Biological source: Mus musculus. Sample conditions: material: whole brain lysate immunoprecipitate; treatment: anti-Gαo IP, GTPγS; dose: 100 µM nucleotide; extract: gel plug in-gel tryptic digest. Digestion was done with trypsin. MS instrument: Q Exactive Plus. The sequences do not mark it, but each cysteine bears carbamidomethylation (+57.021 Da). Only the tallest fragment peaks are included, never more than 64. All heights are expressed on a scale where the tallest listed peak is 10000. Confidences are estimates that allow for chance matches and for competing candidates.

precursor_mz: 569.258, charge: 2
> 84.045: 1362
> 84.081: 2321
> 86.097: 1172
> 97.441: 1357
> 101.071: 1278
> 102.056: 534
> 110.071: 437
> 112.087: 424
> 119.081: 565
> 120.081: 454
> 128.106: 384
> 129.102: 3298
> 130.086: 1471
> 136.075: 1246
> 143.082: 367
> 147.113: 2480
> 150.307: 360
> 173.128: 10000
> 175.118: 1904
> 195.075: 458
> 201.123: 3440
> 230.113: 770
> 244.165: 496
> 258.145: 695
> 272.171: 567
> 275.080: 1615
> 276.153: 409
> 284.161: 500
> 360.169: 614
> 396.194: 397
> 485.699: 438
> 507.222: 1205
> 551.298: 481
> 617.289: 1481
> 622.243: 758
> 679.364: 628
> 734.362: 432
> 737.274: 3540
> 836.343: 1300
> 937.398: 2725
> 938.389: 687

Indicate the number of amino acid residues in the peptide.
Peptide length = 10 residues.

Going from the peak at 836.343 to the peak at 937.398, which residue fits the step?
The spacing comes out at 101.055. That corresponds to threonine (T), residue mass 101.048.

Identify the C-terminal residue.
The residue is lysine (K).

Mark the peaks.
147.113 y1 +K | 507.222 y4 +CEA | 622.243 y5 +D | 737.274 y6 +N[Deamidated] | 836.343 y7 +V | 937.398 y8 +T | 201.123 b2 +TV | 129.102 y1-H2O | 130.086 y1-NH3 | 284.161 b3-H2O | 173.128 a2 | 84.045 imm E-H2O | 84.081 imm K-NH3 | 102.056 imm E

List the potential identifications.
TVTVN[Deamidated]DCEAK
How sure: 95%

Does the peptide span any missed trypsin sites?
Missed sites: 0.

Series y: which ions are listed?
y1, y4, y5, y6, y7 and y8.